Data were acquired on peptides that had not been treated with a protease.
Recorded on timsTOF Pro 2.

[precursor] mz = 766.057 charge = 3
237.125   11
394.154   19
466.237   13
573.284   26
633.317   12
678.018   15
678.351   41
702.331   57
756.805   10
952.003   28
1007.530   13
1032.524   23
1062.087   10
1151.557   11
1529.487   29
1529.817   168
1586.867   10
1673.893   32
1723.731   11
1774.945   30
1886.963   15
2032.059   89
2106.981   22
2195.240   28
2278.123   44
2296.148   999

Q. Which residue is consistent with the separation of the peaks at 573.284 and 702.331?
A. That is a gap of 129.047, so it matches glutamate (E) (residue mass 129.043).

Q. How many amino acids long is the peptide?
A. It contains 20 residues.

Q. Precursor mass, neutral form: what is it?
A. 2295.149 Da, obtained as 3 × (m/z − 1.00728).

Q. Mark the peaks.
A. 573.284 y5; 702.331 y6; 466.237 y8²⁺; 1032.524 y9; 1586.867 y14; 1673.893 y15; 1774.945 y16; 952.003 y17²⁺; 2032.059 y18; 678.018 y18³⁺; 394.154 b3; 1151.557 b10; 1007.530 y18-H2O²⁺; 237.125 a2; 2296.148 prec

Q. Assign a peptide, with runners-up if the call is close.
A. TYEQTSAKELITTKETAPER
Posterior probability: 99%
Competing matches: none